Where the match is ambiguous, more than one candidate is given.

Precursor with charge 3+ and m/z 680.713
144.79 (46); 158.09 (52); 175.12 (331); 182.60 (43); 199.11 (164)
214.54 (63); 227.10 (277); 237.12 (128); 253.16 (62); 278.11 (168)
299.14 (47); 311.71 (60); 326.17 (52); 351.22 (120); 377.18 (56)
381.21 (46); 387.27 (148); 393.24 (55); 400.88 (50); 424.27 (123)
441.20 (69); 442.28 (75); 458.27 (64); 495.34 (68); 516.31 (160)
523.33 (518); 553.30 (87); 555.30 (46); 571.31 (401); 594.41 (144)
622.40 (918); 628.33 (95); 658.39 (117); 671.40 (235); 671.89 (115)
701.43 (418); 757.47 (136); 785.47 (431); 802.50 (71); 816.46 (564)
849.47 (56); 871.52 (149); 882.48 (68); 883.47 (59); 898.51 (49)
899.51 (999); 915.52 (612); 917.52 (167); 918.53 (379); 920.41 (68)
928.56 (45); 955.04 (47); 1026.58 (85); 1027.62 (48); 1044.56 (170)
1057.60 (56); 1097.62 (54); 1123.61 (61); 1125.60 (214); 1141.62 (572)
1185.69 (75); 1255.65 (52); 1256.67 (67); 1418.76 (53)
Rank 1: RGPLVVYNPEVDGKELVR
Conf.: high, 99%
Other possibilities: none found
Mods: none | Molecular formula: C91H150N26O27 | Calculated monoisotopic mass: 2039.1164 Da | Matched intensity: 78% | Bond coverage: 12 of 17 | Measured neutral mass: 2039.117 Da | Order taken from the database: R1-L4, G13-K14, L16-V17
Peak assignments:
175.12 → y1
387.27 → y3
516.31 → y4
701.43 → y6
351.22 → y6++
816.46 → y7
915.52 → y8
458.27 → y8++
1044.56 → y9
1141.62 → y10
571.31 → y10++
1255.65 → y11
628.33 → y11++
424.27 → b4
523.33 → b5
622.40 → b6
311.71 → b6++
785.47 → b7
393.24 → b7++
899.51 → b8
1125.60 → b10
158.09 → y1-NH3
898.51 → y8-NH3
1123.61 → y10-H2O
253.16 → b5-H2O++
882.48 → b8-NH3
495.34 → a5
594.41 → a6
757.47 → a7
871.52 → a8
199.11 → internal-PE-CO
227.10 → internal-PE
278.11 → internal-YN
326.17 → internal-PEV
377.18 → internal-VYN
441.20 → internal-PEVD

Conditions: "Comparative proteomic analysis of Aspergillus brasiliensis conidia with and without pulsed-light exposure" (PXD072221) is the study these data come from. The sample was taken from Aspergillus brasiliensis CBS 101740. Conditions of this sample: strain: CBS 101740; material: conidia; treatment: pulsed light; dose: 1.24 J/cm2. Digestion: trypsin. Acquired on Q Exactive HF.